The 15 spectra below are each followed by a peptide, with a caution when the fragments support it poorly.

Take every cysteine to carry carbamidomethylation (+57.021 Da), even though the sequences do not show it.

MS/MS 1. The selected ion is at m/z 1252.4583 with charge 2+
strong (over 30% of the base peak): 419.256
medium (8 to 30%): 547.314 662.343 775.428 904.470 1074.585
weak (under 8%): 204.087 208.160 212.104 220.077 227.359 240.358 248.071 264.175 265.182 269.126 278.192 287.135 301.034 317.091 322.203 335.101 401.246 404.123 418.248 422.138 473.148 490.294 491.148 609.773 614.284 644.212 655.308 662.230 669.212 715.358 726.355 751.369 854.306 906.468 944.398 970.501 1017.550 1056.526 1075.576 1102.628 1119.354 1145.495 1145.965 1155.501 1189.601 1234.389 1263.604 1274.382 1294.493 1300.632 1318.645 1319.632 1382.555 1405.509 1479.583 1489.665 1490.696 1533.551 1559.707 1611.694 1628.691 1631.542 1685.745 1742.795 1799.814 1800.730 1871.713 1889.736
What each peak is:
y5 419.256
y8 662.343
y7 547.314
y9 775.428
y10 904.470
y12 1074.585
y13 1189.601
y6 490.294
y4 322.203
b2 248.071
y16 1490.696
y3 265.182
b3 335.101
b3-H2O 317.091
internal PGGG 269.126
y14 1318.645
y2 208.160
y14-H2O 1300.632
y17-H3PO4 1559.707
b4-H2O 404.123
y11 1017.550
internal PGG 212.104
a2 220.077
b4 422.138
Best hit: CSSSS[+79.9663]GGGSS[+79.9663]GDEDGLELDGAPGGGK[+4.0251] (prob. 45%); else CSSSS[+79.9663]GGGS[+79.9663]SGDEDGLELDGAPGGGK[+4.0251] (prob. 25%); else CSSSSGGGS[+79.9663]S[+79.9663]GDEDGLELDGAPGGGK[+4.0251] (prob. 15%); else CSSS[+79.9663]SGGGSS[+79.9663]GDEDGLELDGAPGGGK[+4.0251] (prob. 5%)
Protein match: Protein RCC2 (RCC2, Q9P258)
Location: 42-67

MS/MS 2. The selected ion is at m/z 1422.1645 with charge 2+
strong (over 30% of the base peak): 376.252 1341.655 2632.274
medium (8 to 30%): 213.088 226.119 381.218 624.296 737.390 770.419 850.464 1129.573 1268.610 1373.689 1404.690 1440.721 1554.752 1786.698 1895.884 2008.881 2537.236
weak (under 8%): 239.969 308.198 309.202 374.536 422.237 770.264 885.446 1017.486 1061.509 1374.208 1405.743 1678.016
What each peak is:
y11 1341.655
y25-H3PO4 2632.274
y18-H3PO4 1895.884
y9 1129.573
y6 770.419
y3 381.218
y12 1440.721
b8 850.464
y13 1554.752
b7 737.390
internal PD 213.088
y7 885.446
b3 308.198
Best hit: LPPLNSDIGGS[+79.9663]SANVPDLMDEFIAER[+6.0201] (prob. 45%); else LPPLNSDIGGSS[+79.9663]ANVPDLMDEFIAER[+6.0201] (prob. 45%)
Protein match: Ral GTPase-activating protein subunit alpha-1 (RALGAPA1, Q6GYQ0)
Location: 821-846

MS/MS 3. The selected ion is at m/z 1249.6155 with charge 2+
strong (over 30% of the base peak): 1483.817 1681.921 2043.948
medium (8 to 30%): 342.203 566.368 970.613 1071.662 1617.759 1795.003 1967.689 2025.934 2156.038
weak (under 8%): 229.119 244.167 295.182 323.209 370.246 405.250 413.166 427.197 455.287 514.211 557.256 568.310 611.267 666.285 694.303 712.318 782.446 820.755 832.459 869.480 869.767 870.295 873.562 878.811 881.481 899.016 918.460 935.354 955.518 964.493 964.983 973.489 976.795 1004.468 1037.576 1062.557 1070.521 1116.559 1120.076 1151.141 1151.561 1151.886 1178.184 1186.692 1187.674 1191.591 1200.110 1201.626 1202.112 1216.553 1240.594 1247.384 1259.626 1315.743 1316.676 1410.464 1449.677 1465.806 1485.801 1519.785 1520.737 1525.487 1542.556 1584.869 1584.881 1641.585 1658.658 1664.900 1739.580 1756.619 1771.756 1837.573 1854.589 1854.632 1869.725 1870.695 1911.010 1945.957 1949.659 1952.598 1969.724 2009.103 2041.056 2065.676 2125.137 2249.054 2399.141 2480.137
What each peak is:
y21 2043.948
y16 1617.759
b3 342.203
y21-H2O 2025.934
y10 1037.576
y21-H3PO4^2 973.489
b2 229.119
y14 1449.677
b9 881.481
b4 455.287
y16-H3PO4 1519.785
y8 869.480
y21-H3PO4 1945.957
y7 782.446
y2 295.182
Best hit: DLILPNGGTPAGTSS[+79.9663]PASSSSLLNR[+6.0201] (prob. 65%); else DLILPNGGTPAGTS[+79.9663]SPASSSSLLNR[+6.0201] (prob. 20%); else none of these (prob. 15%)
Protein match: Sorting nexin-30 (SNX30, Q5VWJ9)
Location: 53-77

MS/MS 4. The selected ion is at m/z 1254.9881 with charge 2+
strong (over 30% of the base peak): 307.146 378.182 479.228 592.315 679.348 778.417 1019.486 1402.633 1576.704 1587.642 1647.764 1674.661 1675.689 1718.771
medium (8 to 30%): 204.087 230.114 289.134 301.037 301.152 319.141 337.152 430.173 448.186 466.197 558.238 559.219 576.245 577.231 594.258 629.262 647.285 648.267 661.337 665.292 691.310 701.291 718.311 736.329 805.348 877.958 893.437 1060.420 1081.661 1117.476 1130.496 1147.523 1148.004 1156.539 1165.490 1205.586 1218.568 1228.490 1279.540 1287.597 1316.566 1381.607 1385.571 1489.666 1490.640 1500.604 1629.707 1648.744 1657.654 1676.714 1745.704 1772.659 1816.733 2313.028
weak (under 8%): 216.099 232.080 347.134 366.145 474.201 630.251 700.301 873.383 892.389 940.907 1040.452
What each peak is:
y4 479.228
y6 679.348
y10-H3PO4 1019.486
y3 378.182
y2 307.146
y7 778.417
y16-H3PO4 1674.661
y5 592.315
y15-H3PO4 1587.642
b8-H2O 718.311
b7-H2O 647.285
y17-H3PO4 1745.704
b8 736.329
y13-H3PO4 1385.571
y18-H3PO4 1816.733
b7 665.292
y16 1772.659
y11-NH3 1228.490
b9-H2O 805.348
y12-H3PO4 1218.568
y14-H3PO4 1500.604
y8 893.437
b6-H2O 576.245
internal TQA 301.152
b7-NH3 648.267
b5-H2O 448.186
b5 466.197
b6 594.258
internal TQ 230.114
y10 1117.476
b13-H3PO4 1165.490
y2-H2O 289.134
b6-NH3 577.231
y12 1316.566
y6-H2O 661.337
b10-H2O 892.389
b4-H2O 347.134
Best hit: GGSYTQAASSDS[+79.9663]AQGS[+79.9663]DVSLTACK as its M+1 isotope (prob. 90%); else GGSYTQAASS[+79.9663]DSAQGS[+79.9663]DVSLTACK as its M+1 isotope (prob. 10%)
Elemental formula: C93H152N28O47P2S
Bond coverage: 13 of 23
Protein match: HLA class I histocompatibility antigen, A alpha chain (HLA-A, P04439)
Location: 341-364
Order taken from the database: G1-T5, S9-S12, A13-Q14, G15-S16, C23-K24

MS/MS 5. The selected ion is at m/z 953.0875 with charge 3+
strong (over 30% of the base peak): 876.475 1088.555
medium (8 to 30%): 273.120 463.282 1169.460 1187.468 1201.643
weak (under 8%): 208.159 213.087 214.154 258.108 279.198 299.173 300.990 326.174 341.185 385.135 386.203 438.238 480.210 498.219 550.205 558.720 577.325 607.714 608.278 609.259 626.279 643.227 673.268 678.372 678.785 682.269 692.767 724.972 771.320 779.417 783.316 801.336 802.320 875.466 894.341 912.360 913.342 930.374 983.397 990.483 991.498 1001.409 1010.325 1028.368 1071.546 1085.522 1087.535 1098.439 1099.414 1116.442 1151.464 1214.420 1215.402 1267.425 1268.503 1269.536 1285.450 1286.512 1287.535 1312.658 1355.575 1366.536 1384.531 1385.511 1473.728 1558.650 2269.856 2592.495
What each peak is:
y11 1088.555
y9 876.475
y5 463.282
internal SGQ 273.120
y12 1201.643
b12-H3PO4 1187.468
internal PD 213.087
y10 991.498
y6 577.325
b12 1285.450
y7 678.372
b11 1214.420
internal PDPTTN 626.279
y2 208.159
b9-H3PO4 930.374
b13 1384.531
internal SGQL 386.203
b10-H3PO4 1001.409
y11-NH3 1071.546
y3 279.198
y15 1473.728
b12-H2O 1267.425
b11-H3PO4 1116.442
internal GQL 299.173
b16-H3PO4 1558.650
y8 779.417
b8-H3PO4 801.336
y13-NH3 1312.658
b9-H2O 1010.325
b5-H2O 498.219
b4-H2O 385.135
internal LPD 326.174
internal ADA 258.108
Best hit: EEGSLS[+79.9663]DTEADAVSGQLPDPTTNPSAGK[+4.0251] (prob. 45%); else EEGS[+79.9663]LSDTEADAVSGQLPDPTTNPSAGK[+4.0251] (prob. 40%); else EEGSLSDT[+79.9663]EADAVSGQLPDPTTNPSAGK[+4.0251] (prob. 15%)
Protein match: Leucine-rich repeat-containing protein 47 (LRRC47, Q8N1G4)
Location: 515-542

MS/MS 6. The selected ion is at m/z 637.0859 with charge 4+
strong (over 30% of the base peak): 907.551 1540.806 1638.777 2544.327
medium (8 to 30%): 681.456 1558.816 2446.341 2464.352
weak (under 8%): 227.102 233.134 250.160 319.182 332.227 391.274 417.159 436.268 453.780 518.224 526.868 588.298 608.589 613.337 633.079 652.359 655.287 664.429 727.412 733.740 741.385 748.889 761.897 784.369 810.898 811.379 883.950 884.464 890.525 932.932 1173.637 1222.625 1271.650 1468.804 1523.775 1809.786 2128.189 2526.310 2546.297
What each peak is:
y7 907.551
b14-H3PO4 1540.806
b14 1638.777
y5 681.456
b3-H3PO4 319.182
b3 417.159
y7-NH3 890.525
b7-H2O 811.379
b16-H3PO4^2 883.950
y11^2 652.359
b2 250.160
y3 391.274
b2-NH3 233.134
b16^2 932.932
y5-NH3 664.429
internal PE 227.102
Best hit: SR[+6.0201]S[+79.9663]PITTNHR[+6.0201]PSPDPEQR[+6.0201]PLR[+6.0201] (prob. 90%)
Elemental formula: C78[13C]24H170N37O36P
Bond coverage: 6 of 20
Protein match: Transcription factor ETV6 (ETV6, P41212)
Location: 182-202
Order taken from the database: S1-R2, P4-R10, P11-D14, P15-E16, Q17-R18, P19-R21

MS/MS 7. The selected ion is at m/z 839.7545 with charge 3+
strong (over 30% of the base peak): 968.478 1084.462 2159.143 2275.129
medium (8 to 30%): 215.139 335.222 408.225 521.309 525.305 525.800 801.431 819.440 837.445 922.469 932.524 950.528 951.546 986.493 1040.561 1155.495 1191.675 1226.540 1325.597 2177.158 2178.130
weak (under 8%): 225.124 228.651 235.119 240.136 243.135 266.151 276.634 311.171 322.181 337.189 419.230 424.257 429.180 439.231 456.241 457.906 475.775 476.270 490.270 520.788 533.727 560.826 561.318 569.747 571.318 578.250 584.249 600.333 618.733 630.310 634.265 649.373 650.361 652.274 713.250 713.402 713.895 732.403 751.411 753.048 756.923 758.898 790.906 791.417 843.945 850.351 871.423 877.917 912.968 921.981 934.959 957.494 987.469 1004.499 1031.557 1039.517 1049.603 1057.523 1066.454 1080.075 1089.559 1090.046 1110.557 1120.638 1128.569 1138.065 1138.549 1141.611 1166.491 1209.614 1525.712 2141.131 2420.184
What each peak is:
y24 2275.129
y10 1084.462
y23-H3PO4^2 1040.561
y24-H3PO4 2177.158
y12 1226.540
a2 215.139
y3 335.222
internal PPAAAI 521.309
y10-H3PO4 986.493
y11 1155.495
internal PPAAA 408.225
y13 1325.597
internal PAAA 311.171
internal PPAA 337.189
b5-H2O 490.270
y8 850.351
b2 243.135
internal PPA 266.151
y24^2 1138.065
y23^2 1089.559
internal PH 235.119
y12-H3PO4 1128.569
y10-H2O 1066.454
internal PAA 240.136
y18^2 877.917
internal PAAAI 424.257
y11^2 578.250
b3-H2O 322.181
b7 650.361
b4-H2O 419.230
b2-H2O 225.124
y15 1525.712
y11-NH3^2 569.747
y11-H3PO4 1057.523
y10-H2O^2 533.727
Best hit: ELPPAAAIGATSLVAAPHSSSSS[+79.9663]PSK[+4.0251] (prob. 45%); else ELPPAAAIGATSLVAAPHSSS[+79.9663]SSPSK[+4.0251] (prob. 15%); else ELPPAAAIGATSLVAAPHSS[+79.9663]SSSPSK[+4.0251] (prob. 10%); else ELPPAAAIGATSLVAAPHSSSS[+79.9663]SPSK[+4.0251] (prob. 10%); else none of these (prob. 20%)

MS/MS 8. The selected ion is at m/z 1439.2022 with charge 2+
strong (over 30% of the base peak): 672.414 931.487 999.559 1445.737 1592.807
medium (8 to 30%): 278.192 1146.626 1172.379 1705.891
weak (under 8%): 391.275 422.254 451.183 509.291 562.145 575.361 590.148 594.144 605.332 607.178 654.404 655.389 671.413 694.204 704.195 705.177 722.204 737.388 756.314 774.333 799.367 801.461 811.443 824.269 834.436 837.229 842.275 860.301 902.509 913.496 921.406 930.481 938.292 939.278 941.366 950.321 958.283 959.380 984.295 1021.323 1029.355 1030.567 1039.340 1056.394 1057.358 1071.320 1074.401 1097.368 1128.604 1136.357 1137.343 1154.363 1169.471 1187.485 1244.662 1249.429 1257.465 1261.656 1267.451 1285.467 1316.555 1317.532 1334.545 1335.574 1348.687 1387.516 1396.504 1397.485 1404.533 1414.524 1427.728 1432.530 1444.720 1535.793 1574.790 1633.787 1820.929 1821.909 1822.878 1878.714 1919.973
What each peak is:
y9 931.487
y8 834.436
y15-H3PO4 1535.793
y15 1633.787
y7 737.388
y4 422.254
y10 1030.567
y5 509.291
Best hit: EAEALLQSMGLTPES[+79.9663]PIVPPPMSPSSK[+4.0251] (prob. 60%); else none of these (prob. 40%)

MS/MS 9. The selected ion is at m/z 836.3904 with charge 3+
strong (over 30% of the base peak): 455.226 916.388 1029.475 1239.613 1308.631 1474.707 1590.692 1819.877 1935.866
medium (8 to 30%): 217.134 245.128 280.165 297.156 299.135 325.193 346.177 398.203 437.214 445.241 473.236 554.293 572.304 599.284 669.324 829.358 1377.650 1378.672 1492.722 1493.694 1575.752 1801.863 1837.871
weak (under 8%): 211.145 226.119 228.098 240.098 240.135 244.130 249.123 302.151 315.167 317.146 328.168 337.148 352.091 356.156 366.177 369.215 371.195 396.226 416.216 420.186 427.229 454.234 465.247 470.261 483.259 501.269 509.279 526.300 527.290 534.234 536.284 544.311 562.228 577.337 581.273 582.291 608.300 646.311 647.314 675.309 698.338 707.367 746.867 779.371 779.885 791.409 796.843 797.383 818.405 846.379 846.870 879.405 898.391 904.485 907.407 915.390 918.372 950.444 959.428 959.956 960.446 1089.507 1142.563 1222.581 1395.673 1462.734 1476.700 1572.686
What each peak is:
y8 916.388
y11 1239.613
y14 1590.692
y9 1029.475
y12-H3PO4 1308.631
y17 1935.866
b6-H2O 455.226
internal PFT 346.177
b6 473.236
y7 829.358
b7-H2O 554.293
internal PF 245.128
y6 669.324
b7 572.304
b4-H2O 297.156
y4-NH3 437.214
y14-H3PO4 1492.722
y3 325.193
internal PF-CO 217.134
a6 445.241
y17-H2O^2 959.428
y15^2 846.379
y14-H2O 1572.686
b4 315.167
y4 454.234
a7 544.311
internal PSS[+79.9663] 352.091
b3-H2O 226.119
y5 582.291
internal PFT-H2O 328.168
internal PSS[+79.9663]PL 562.228
internal SASA 317.146
y10 1142.563
b3 244.130
y14-H3PO4^2 746.867
y15-H3PO4^2 797.383
internal FT 249.123
y13-H3PO4^2 698.338
y11-NH3 1222.581
internal PL 211.145
internal PSS[+79.9663]PLL 675.309
y13-H3PO4 1395.673
Best hit: GVSASAVPFTPSS[+79.9663]PLLSCSQEGSR[+6.0201] (prob. 95%)
Elemental formula: C96[13C]6H166N29O40PS
Bond coverage: 15 of 23
Protein match: ARF GTPase-activating protein GIT1 (GIT1, Q9Y2X7)
Location: 559-582
Order taken from the database: G1-S3, S5-A6, P8-F9, P11-S13, G22-R24

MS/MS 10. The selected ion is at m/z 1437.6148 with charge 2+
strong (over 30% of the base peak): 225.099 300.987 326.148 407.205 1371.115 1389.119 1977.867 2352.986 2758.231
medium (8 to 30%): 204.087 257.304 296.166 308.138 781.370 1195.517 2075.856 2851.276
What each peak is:
b2 225.099
b3 326.148
b4-H2O 407.205
y18-H3PO4 1977.867
y11-H3PO4 1195.517
y18 2075.856
b8-H2O 781.370
y2 296.166
b3-H2O 308.138
Best hit: SHTVTTTASSFAENFSTSSSS[+79.9663]FAYDR[+6.0201] (prob. 10%); else SHTVTTTASSFAENFSTSSS[+79.9663]SFAYDR[+6.0201] (prob. 10%); else SHTVTTTASSFAENFSTS[+79.9663]SSSFAYDR[+6.0201] (prob. 10%); else SHTVTTTASSFAENFSTSS[+79.9663]SSFAYDR[+6.0201] (prob. 10%); else none of these (prob. 60%)

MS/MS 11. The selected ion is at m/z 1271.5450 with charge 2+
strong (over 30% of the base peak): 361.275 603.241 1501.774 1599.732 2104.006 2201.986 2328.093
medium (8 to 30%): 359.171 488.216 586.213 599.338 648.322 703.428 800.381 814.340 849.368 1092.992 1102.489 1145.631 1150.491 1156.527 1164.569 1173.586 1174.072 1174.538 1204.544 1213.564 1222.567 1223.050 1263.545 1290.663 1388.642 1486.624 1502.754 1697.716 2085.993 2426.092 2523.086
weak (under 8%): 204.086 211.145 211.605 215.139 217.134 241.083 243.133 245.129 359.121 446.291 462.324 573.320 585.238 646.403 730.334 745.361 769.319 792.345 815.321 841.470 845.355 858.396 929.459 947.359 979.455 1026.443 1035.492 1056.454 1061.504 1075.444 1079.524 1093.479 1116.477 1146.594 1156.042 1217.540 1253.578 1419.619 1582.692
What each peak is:
internal PFNED 603.241
y20-H3PO4 2201.986
y15-H3PO4 1599.732
y3 361.275
y20^2 1150.491
y13-H3PO4 1388.642
internal PFN 359.171
y7 703.428
y13 1486.624
precursor-H3PO4^2 1222.567
y15-H3PO4^2 800.381
y15 1697.716
y15^2 849.368
y4 462.324
a2 215.139
b7 845.355
internal NED 359.121
b6 730.334
y6 646.403
b9 1056.454
b2 243.133
Best hit: EIPFNEDPNPNT[+79.9663]HSS[+79.9663]GPSTPLK[+4.0251] (prob. 35%); else EIPFNEDPNPNTHS[+79.9663]S[+79.9663]GPSTPLK[+4.0251] (prob. 30%); else EIPFNEDPNPNT[+79.9663]HS[+79.9663]SGPSTPLK[+4.0251] (prob. 25%)
Protein match: C2 domain-containing protein 5 (C2CD5, Q86YS7)
Location: 267-288

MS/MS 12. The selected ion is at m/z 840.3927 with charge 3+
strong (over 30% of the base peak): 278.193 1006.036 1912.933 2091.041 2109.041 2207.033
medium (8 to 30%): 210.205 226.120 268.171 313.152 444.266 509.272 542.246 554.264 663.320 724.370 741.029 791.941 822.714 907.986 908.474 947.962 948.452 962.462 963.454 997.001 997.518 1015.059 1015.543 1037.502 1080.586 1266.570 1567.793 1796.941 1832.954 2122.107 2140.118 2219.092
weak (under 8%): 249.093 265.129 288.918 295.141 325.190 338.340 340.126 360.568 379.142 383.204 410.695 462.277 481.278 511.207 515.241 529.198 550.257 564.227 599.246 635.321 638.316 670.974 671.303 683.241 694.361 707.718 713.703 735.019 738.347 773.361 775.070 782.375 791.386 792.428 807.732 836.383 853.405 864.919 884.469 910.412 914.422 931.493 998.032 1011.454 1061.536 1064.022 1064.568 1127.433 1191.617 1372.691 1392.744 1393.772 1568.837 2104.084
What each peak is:
y19-H3PO4 2109.041
y17-H3PO4 1912.933
y2 278.193
y19 2207.033
y4-H3PO4 444.266
b3 313.152
b5 509.272
y4 542.246
b3-H2O 295.141
b13 1392.744
y9 1127.433
precursor-H3PO4^3 807.732
y9^2 564.227
y15-H3PO4^2 864.919
y9-H3PO4^2 515.241
a5 481.278
b15-H2O 1568.837
internal QPV 325.190
internal PQSQPP 635.321
Best hit: SPQPVPSPR[+6.0201]PQSQPPHSS[+79.9663]PS[+79.9663]PR[+6.0201] (prob. 60%); else SPQPVPSPR[+6.0201]PQSQPPHS[+79.9663]SPS[+79.9663]PR[+6.0201] (prob. 15%); else none of these (prob. 25%)

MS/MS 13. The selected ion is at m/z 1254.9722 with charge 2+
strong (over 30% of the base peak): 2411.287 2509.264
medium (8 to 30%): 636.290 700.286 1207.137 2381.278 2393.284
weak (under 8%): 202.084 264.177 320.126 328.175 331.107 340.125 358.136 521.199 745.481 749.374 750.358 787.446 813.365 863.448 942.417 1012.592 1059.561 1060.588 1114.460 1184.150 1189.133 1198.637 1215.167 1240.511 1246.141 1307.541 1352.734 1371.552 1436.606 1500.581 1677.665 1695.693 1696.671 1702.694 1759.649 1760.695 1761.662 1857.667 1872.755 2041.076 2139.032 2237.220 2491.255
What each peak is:
y5 700.286
y5-CH4SO 636.290
y11-H3PO4 1240.511
y6 813.365
y2 328.175
y16-H3PO4 1759.649
y9 1114.460
y7 942.417
y13-H3PO4 1500.581
b2 202.084
y2-CH4SO 264.177
b5-H2O 521.199
y17-H3PO4 1872.755
y12-H3PO4 1371.552
b4-H2O 358.136
y16 1857.667
y6-CH4SO 749.374
Best hit: SNSSYLGSDEMGS[+79.9663]GDELPCDM[+15.9949]R[+6.0201] (prob. 98%)
Elemental formula: C88[13C]6H148N27O45PS3
Bond coverage: 7 of 21
Protein match: Phosphatidylinositol 3,4,5-trisphosphate-dependent Rac exchanger 1 protein (PREX1, Q8TCU6)
Location: 1188-1209
Order taken from the database: S1-N2, S3-L6, G7-S13, G14-D15, P18-D20, M21-R22

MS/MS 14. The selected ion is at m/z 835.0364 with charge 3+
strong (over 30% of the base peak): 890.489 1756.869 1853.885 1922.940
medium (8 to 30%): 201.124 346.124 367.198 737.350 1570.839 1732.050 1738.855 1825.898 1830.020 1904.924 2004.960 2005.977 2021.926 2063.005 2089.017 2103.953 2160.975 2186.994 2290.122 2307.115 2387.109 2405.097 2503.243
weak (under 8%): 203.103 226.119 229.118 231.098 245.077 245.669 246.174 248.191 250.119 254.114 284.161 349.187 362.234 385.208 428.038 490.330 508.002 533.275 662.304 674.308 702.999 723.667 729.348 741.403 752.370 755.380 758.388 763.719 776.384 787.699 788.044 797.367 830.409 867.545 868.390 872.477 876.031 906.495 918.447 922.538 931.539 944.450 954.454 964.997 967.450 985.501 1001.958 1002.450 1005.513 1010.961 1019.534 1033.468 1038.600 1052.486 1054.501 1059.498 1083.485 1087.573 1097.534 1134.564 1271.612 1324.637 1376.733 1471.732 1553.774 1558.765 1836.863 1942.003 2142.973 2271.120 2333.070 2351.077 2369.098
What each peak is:
y17-H3PO4 1922.940
y15 1756.869
y7 890.489
y18-H3PO4 2103.953
y15-H2O 1738.855
b2 201.124
y16-H3PO4 1825.898
b4-H3PO4 385.208
y17^2 1010.961
y8 1005.513
y3 490.330
y13 1558.765
y12 1471.732
y9 1134.564
y10 1271.612
b3-H2O 284.161
y17-NH3^2 1002.450
y3^2 245.669
y14^2 830.409
y7-H2O 872.477
y18-H3PO4^2 1052.486
y17-H2O^2 1001.958
Best hit: LSTT[+79.9663]PS[+79.9663]PTSSLHEDGVEDFR[+6.0201]R[+6.0201] (prob. 95%)
Elemental formula: C86[13C]12H157N29O43P2
Bond coverage: 11 of 20
Protein match: TOX high mobility group box family member 4 (TOX4, O94842)
Location: 173-193
Order taken from the database: L1-S2, T3-T4, P5-S6, S10-L11, G15-D18, F19-R21

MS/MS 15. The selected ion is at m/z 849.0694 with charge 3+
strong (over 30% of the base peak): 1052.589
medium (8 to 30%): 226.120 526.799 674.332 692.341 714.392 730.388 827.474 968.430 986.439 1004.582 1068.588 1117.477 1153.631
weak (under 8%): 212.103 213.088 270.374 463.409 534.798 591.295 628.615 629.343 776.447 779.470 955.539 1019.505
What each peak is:
y9 1052.589
y7 827.474
internal PQ 226.120
y6 714.392
b6-H3PO4 692.341
y10 1153.631
b8-H2O 968.430
b9 1117.477
y9^2 526.799
b8 986.439
y8 955.539
b9-H3PO4 1019.505
b5-H2O 591.295
Best hit: EQTLHT[+79.9663]PVMM[+15.9949]QTPQLTSTIMR[+6.0201] (prob. 65%); else EQT[+79.9663]LHTPVMM[+15.9949]QTPQLTSTIMR[+6.0201] (prob. 25%)
Protein match: Cohesin subunit SA-2 (STAG2, Q8N3U4)
Location: 1107-1127

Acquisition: The sample was obtained from Homo sapiens. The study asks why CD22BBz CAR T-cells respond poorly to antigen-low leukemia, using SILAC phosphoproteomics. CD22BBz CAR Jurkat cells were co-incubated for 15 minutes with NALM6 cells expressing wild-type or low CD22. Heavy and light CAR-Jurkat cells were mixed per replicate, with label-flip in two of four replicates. Proteolytic enzyme: trypsin. The measurements were made on Q Exactive HF-X. Peaks come from MaxQuant's processed lists, in which most multiply charged fragments are given as 1+.